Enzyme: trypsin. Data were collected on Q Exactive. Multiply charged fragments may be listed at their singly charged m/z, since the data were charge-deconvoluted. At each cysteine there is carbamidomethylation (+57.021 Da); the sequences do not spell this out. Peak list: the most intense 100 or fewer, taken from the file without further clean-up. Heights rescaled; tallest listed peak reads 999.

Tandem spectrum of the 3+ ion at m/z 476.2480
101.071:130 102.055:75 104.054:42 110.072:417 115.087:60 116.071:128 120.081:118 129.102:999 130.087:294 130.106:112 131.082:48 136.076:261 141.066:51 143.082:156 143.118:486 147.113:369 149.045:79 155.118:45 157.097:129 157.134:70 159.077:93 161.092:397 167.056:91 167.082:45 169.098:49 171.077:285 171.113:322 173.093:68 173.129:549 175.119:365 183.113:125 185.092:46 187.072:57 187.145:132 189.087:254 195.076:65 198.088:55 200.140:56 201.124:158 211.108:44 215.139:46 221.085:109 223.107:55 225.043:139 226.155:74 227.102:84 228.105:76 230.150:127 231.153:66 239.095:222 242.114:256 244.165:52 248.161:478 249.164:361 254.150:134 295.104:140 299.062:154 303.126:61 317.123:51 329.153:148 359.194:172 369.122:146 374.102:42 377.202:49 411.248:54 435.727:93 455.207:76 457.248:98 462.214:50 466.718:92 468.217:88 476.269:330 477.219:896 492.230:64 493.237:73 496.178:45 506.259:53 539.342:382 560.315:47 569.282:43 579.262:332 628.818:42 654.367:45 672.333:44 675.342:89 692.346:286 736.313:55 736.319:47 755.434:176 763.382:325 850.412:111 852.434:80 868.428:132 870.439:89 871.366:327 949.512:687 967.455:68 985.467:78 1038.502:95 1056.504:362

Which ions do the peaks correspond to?
110.072 [imm(H)], 129.102 [y1-H2O], 130.087 [y1-NH3], 130.106 [y1-H2O iso1], 143.118 [a2], 147.113 [y1], 171.113 [b2], 244.165 [a3], 254.150 [b3-H2O], 435.727 [y7^2+], 493.237 [y8^2+], 539.342 [y4], 569.282 [y10-H2O^2+], 628.818 [y11^2+], 654.367 [y5], 852.434 [y7-H2O], 870.439 [y7], 967.455 [y8-H2O], 985.467 [y8], 1038.502 [y9-H2O], 1056.504 [y9]

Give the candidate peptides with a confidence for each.
VATVADTDDHRVK, probability 99%

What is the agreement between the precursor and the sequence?
The expected m/z is 476.2477, making the error +0.7 ppm.

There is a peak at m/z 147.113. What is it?
It is y1 at m/z 147.113: the last residue (K), charge 1+.

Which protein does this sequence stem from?
Lethal(3)malignant brain tumor-like protein 3 (L3MBTL3, Q96JM7), residues 494 to 506.

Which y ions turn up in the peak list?
y1, y4, y5, y7, y8, y9 and y11.